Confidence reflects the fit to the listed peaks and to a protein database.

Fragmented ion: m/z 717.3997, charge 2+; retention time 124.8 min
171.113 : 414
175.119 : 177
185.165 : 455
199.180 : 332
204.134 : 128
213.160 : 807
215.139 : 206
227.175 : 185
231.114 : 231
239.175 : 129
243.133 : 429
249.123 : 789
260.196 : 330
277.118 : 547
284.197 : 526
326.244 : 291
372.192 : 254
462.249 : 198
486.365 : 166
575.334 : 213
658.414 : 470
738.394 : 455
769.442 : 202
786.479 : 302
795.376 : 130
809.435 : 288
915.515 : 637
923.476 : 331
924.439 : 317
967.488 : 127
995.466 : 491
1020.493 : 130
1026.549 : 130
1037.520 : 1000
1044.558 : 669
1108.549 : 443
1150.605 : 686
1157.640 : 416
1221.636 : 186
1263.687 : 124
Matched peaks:
171.113 → b2
175.119 → y1
284.197 → b3
462.249 → y4
575.334 → y5
738.394 → y6
809.435 → y7
923.476 → y8
1020.493 → y9-NH3
1037.520 → y9
1150.605 → y10
1263.687 → y11
Interpretation: VAIINNAYLGMVR, firm, 99%
Mods: none
Monoisotopic mass: 1432.7861 Da
Intensity explained: 32%
Bonds covered: 9 of 12
Protein: Acetolactate synthase (ilvB, O66759)
Neutral mass: 1432.785 Da
Order taken from the database: V1-A2, G10-V12
Probable co-eluting peptide: EFLEEQGDLILK [z=2] - y2 260.196, b2 277.118, y4 486.365, y6 658.414, y8 915.515, y9 1044.558, y10 1157.640

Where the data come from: Material from Aquifex aeolicus was analysed. Protease: trypsin. The mass spectrometer used was Q Exactive, with HCD as the fragmentation method.